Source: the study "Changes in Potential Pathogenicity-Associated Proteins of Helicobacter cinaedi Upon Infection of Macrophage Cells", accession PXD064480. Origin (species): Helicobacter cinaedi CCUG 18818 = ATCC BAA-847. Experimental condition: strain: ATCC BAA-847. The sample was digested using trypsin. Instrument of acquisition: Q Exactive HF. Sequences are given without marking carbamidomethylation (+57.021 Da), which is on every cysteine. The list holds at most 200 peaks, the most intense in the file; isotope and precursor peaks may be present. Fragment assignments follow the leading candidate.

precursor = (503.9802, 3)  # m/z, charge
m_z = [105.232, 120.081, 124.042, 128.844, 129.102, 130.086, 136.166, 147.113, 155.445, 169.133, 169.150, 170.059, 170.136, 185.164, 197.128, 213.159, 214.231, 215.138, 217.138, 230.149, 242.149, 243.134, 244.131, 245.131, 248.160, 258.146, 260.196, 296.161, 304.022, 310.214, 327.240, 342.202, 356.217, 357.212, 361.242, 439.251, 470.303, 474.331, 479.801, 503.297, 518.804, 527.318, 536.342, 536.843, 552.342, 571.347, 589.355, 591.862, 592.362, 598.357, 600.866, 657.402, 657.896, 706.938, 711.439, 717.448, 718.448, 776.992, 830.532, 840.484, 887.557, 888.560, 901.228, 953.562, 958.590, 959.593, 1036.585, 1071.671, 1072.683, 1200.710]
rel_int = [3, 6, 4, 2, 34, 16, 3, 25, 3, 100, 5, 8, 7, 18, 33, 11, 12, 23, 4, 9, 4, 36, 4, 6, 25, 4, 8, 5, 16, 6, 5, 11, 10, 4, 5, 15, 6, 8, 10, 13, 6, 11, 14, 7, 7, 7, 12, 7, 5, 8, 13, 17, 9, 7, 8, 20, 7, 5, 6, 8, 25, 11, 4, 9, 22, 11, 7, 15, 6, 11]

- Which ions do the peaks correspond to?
  147.113	y1
248.160	y2
361.242	y3
474.331	y4
589.355	y5
717.448	y6
830.532	y7
887.557	y8
958.590	y9
479.801	y9++
1071.671	y10
536.342	y10++
1200.710	y11
600.866	y11++
657.402	y12++
706.938	y13++
197.128	b2
310.214	b3
439.251	b4
552.342	b5
1036.585	b10
518.804	b10++
129.102	y1-H2O
130.086	y1-NH3
230.149	y2-H2O
571.347	y5-H2O
591.862	y11-H2O++
169.133	a2
185.164	int. VI-CO
213.159	int. VI
215.138	int. LT
242.149	int. LAG
243.134	int. IE
244.131	int. KD
342.202	int. VIE
356.217	int. IEL
357.212	int. IKD
170.136	a2 isotope
536.843	y10++ isotope
592.362	y11-H2O++ isotope
718.448	y6 isotope
888.560	y8 isotope
959.593	y9 isotope
1072.683	y10 isotope

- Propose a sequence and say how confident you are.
  PVIELAGIKDILTK
Est. probability: 99%

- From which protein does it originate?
  Small ribosomal subunit protein uS5 (rpsE, A0AAI8MLE8), residues 110 to 123.

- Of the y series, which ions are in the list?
  y1, y2, y3, y4, y5, y6, y7, y8, y9, y10, y11, y12 and y13.

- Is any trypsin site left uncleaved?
  1, located after K9.

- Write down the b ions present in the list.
  b2, b3, b4, b5 and b10.